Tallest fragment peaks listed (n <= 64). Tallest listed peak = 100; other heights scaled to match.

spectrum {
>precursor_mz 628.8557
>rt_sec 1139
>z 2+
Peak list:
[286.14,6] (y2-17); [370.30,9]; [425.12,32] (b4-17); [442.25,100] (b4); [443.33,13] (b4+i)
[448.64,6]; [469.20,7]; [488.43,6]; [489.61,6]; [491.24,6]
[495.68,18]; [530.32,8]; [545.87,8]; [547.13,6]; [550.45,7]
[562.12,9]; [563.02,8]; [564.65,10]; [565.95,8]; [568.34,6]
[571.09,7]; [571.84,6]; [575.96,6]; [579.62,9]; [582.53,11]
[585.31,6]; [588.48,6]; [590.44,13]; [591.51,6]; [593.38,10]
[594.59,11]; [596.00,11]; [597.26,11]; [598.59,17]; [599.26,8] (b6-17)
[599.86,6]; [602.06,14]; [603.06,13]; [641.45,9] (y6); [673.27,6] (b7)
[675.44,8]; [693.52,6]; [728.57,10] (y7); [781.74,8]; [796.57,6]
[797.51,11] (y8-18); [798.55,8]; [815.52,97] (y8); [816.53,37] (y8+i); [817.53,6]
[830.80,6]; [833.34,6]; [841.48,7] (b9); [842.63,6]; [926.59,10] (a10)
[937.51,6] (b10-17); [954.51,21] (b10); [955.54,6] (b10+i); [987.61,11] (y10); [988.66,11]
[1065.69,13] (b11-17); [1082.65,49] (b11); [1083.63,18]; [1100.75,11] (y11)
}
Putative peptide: RLGDSSGPALKR (prob. 0.99)
Mods: none
Elemental formula: C52H93N19O17
Precursor mass error: -2.3 ppm
Matched intensity: 55%
Measured neutral mass: 1255.697 Da

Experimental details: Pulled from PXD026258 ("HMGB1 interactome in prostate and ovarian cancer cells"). Organism of origin: Homo sapiens. Sample conditions: material: cancer cells. Proteolytic enzyme: trypsin. The instrument was LTQ Orbitrap Velos, and the fragmentation method was CID. Expect fragment mass errors of up to 0.5 m/z.